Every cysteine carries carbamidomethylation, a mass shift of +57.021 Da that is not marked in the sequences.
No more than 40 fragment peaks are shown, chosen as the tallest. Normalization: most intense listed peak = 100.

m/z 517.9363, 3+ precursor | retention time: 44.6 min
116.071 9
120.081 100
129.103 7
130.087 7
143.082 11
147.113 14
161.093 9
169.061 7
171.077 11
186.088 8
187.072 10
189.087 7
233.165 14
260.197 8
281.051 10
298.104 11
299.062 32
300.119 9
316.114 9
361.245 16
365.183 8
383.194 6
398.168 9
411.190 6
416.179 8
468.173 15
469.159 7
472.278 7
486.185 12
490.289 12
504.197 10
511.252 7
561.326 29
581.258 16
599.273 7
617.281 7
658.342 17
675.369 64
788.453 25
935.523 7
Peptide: STEGEIFLNAETIK
Confidence in the match: very strong
Modified residues: none | Precursor mass error: +2.7 ppm | Explained intensity: 74% | Cleavages seen: 10 of 13 | Source protein: Zeta-sarcoglycan (SGCZ, Q96LD1) | Protein's organism: Homo sapiens | Observed mass: 1550.787 Da | Order not shown by the fragments: S1-T2, E3-E5
Fragment annotation:
147.113: y1
260.197: y2
361.245: y3
490.289: y4
561.326: y5
675.369: y6
788.453: y7
935.523: y8
189.087: b2
504.197: b5
617.281: b6
129.103: y1-H2O
130.087: y1-NH3
472.278: y4-H2O
658.342: y6-NH3
171.077: b2-H2O
300.119: b3-H2O
486.185: b5-H2O
599.273: b6-H2O
161.093: a2
169.061: internal EG-H2O
186.088: internal NA
187.072: internal EG
298.104: internal EGE-H2O
316.114: internal EGE
416.179: internal NAET
120.081: imm. F

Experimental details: The analysed material came from Homo sapiens. Fragmented using HCD.